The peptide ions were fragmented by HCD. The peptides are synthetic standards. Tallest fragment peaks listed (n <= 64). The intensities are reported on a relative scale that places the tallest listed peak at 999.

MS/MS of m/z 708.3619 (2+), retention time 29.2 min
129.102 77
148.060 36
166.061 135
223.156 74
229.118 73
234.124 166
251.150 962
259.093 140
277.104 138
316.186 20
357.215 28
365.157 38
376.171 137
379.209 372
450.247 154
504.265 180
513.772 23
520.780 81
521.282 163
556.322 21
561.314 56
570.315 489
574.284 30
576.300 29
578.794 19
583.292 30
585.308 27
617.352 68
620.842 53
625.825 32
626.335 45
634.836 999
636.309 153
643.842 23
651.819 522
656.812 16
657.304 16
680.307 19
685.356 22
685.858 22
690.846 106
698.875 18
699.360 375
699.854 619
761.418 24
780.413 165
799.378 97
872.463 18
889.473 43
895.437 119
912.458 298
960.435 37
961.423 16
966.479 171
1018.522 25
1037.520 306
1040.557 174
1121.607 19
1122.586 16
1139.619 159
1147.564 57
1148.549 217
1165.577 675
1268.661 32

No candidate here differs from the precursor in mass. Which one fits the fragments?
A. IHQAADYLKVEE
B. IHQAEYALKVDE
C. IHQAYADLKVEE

A, IHQAADYLKVEE. Per candidate, the matched b and y ions number 25 for A, 11 for B and 21 for C.

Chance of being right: 0.99
Fragment ions: 148.06 is y1; 223.16 is a2; 229.12 is VE internal; 251.15 is b2; 259.09 is y2-H2O; 277.10 is y2; 357.22 is KVE internal; 376.17 is y3; 379.21 is b3; 450.25 is b4; 504.27 is y4; 520.78 is b9 2+; 521.28 is b5; 561.31 is b10-H2O 2+; 570.32 is b10 2+; 574.28 is y10-H2O 2+; 583.29 is y10 2+; 617.35 is y5; 625.83 is b11-H2O 2+; 634.84 is b11 2+; 636.31 is b6; 651.82 is y11 2+; 699.36 is prec-H2O 2+; 699.85 is prec-NH3 2+; 780.41 is y6; 799.38 is b7; 895.44 is y7; 912.46 is b8; 966.48 is y8; 1037.52 is y9; 1040.56 is b9; 1121.61 is b10-H2O; 1122.59 is b10-NH3; 1139.62 is b10; 1147.56 is y10-H2O; 1148.55 is y10-NH3; 1165.58 is y10; 1268.66 is b11